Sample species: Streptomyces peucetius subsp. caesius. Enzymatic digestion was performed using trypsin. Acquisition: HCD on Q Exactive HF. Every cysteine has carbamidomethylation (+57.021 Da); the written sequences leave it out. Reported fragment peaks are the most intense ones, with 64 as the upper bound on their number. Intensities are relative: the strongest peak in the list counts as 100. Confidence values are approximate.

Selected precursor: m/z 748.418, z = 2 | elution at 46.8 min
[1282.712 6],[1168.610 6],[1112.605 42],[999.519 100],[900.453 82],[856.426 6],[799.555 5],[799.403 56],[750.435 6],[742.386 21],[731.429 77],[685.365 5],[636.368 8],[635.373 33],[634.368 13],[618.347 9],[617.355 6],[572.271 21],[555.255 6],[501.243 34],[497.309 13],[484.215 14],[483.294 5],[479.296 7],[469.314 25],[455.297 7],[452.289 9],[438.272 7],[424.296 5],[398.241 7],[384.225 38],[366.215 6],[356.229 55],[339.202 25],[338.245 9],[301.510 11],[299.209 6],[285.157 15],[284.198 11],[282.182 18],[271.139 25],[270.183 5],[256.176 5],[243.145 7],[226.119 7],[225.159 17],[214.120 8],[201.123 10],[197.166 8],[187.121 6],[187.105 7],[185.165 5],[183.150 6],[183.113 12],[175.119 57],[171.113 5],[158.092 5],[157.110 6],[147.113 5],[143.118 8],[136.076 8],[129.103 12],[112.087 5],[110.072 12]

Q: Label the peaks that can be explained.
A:
mz,ion
112.087,Imm-R-NH3
143.118,internal GL-CO
157.110,y1-H2O
158.092,y1-NH3
171.113,internal GL
175.119,y1
183.113,internal VT-H2O
201.123,internal VT
214.120,b3
243.145,a4
270.183,internal VGL
271.139,b4
282.182,internal IAP
284.198,internal GLI
339.202,internal GIAP
356.229,a5
366.215,b5-H2O
384.225,b5
469.314,a6
479.296,b6-H2O
484.215,y4-NH3
497.309,b6
501.243,y4
555.255,y5-NH3
685.365,y6
742.386,y7
799.403,y8
900.453,y9
999.519,y10
1112.605,y11
1282.712,y13

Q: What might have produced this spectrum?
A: GGVGLIVTGGIAPNDR
ID confidence: 0.99

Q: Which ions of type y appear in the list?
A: y1, y4, y6, y7, y8, y9, y10, y11 and y13.

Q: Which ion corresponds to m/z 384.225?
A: The peak at m/z 384.225 is the ion b5, which here means the first 5 residues (GGVGL), charge 1+.

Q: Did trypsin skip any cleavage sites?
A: Zero.